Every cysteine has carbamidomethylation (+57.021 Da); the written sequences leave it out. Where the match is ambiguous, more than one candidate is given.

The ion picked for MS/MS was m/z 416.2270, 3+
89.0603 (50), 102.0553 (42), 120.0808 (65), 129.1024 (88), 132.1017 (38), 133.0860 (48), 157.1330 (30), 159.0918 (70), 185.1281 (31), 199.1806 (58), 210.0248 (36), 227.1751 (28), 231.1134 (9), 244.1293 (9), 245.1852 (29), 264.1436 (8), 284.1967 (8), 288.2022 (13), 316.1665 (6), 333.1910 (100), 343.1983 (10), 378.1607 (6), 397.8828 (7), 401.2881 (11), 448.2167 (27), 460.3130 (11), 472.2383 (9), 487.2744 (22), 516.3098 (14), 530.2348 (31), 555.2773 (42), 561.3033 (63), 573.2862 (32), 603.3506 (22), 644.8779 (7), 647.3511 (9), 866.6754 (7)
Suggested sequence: KDVETILDWK
ID confidence: very high
Modifications: none; Monoisotopic mass: 1245.6605 Da; From protein: Cytoplasmic aconitate hydratase (aco-1, Q23500); Protein positions: 56-65; Species: Caenorhabditis elegans
Identified fragments:
  102.0553 imm(E)
  129.1024 y(1)-18
  159.0918 imm(W)
  244.1293 b(2)
  316.1665 y(2)-17
  333.1910 y(2)
  343.1983 b(3)
  448.2167 y(3)
  472.2383 b(4)
  555.2773 b(5)-18
  561.3033 y(4)
  573.2862 b(5)

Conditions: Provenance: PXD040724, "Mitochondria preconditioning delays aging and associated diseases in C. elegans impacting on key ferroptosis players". Sample source (organism): Caenorhabditis elegans. The sample: material: whole worms; extract: tryptic digest of worm lysate. Protease for the digest: trypsin. Spectra from Q Exactive.